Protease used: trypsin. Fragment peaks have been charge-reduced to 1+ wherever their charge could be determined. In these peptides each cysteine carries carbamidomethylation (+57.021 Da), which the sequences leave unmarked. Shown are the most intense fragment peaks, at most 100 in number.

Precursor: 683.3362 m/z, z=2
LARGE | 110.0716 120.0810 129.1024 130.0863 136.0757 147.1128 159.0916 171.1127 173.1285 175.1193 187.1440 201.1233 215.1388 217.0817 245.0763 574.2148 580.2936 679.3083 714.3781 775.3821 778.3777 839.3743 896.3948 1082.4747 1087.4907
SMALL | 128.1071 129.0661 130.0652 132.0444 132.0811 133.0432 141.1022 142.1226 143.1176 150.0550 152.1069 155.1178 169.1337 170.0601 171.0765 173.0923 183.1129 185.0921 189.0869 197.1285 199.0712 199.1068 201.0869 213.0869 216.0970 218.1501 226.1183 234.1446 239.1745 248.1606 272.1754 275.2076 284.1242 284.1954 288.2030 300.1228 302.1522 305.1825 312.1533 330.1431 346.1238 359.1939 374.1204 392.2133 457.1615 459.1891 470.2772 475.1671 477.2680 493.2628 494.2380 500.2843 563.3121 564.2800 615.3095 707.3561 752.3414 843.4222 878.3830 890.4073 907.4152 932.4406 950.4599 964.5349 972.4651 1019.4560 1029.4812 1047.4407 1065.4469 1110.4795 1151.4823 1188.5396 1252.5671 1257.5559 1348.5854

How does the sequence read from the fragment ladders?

The precursor's neutral mass is 1364.658 Da, given m/z 683.3362 and charge 2+.

y series from the C-terminal end, starting value H2O + H+ (19.018):
y1 147.1128: +128.0950 = K
y2 234.1446: +87.0318 = S
y3 305.1825: +71.0379 = A
y4 392.2133: +87.0308 = S
y5 493.2628: +101.0495 = T
y6 580.2936: +87.0308 = S
y8 752.3414: +172.0478 = a gap that may be D + G (this step gives no order)
y9 839.3743: +87.0329 = S
y10 896.3948: +57.0205 = G
y11 1082.4747: +186.0799 = W
Between the last y ion and the whole peptide (MH+): 283.19 = an unresolved gap

b ladder, starting at 1.007 for a proton, read from the N-terminus:
b2 171.1127: +170.1054 = a gap that may be A + V, or G + L/I (this step gives no order)
b3 284.1954: +113.0827 = L/I
b4 470.2772: +186.0818 = W

These singly charged ions give only part of the sequence: (170.1054 Da)LWGS(172.0478 Da)STSASK. L stands for leucine or isoleucine, which have the same mass.

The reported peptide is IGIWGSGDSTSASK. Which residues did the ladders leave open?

170.1054 Da is IG, whose residues add up to 170.106.
172.0478 Da is GD, whose residues add up to 172.048.
The peptide's calculated mass is 1364.657 Da.

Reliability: very high, 99%
Explained peaks: 159.0916: Imm-W; 896.3948: y(10); 129.1024: y(1)-H2O; 1082.4747: y(11); 147.1128: y(1); 130.0863: y(1)-NH3; 171.1127: b(2); 580.2936: y(6); 839.3743: y(9); 752.3414: y(8); 392.2133: y(4); 234.1446: y(2); 143.1176: a(2); 284.1954: b(3); 878.3830: y(10)-H2O; 305.1825: y(3); 493.2628: y(5); 1065.4469: y(11)-NH3; 470.2772: b(4)